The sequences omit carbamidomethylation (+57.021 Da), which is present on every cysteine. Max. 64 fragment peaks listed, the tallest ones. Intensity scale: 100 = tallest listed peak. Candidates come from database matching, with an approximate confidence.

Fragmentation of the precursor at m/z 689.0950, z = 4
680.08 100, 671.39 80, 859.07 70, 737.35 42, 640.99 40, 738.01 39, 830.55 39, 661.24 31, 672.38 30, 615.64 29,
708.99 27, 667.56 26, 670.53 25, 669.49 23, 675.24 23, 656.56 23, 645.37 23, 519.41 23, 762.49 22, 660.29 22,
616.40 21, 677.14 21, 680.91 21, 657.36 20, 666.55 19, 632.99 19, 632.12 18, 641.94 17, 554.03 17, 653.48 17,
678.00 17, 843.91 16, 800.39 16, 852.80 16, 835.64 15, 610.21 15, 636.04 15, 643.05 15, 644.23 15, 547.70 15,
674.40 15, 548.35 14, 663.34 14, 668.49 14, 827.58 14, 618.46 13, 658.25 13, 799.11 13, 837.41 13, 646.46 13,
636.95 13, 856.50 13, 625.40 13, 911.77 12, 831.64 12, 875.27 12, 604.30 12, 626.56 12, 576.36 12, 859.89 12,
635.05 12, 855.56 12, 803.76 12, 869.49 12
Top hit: PRQGDLEAGLGWGWPLHPGSNQGAPR
Confidence: 95%
Chemical formula: C122H181N39O35
Monoisotopic mass: 2752.3582 Da
Error: -2.7 ppm
Intensity explained: 19%
Cleavages seen: 5 of 25
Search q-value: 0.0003
Precursor neutral mass: 2752.351 Da
Stretches of unproven order: P1-L10, P15-R26
Fragment ions:
m/z 640.99: b12^2
m/z 669.49: b13^2
m/z 708.99: y13^2
m/z 737.35: y14^2
m/z 762.49: b14^2
m/z 830.55: y15^2
m/z 859.07: y16^2

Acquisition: Sample conditions: run type: standard; material: synthetic tryptic peptide pool. Instrument: Orbitrap Fusion ETD, CID. Fragment tolerance: 0.5 m/z. Origin: chemical peptide synthesis.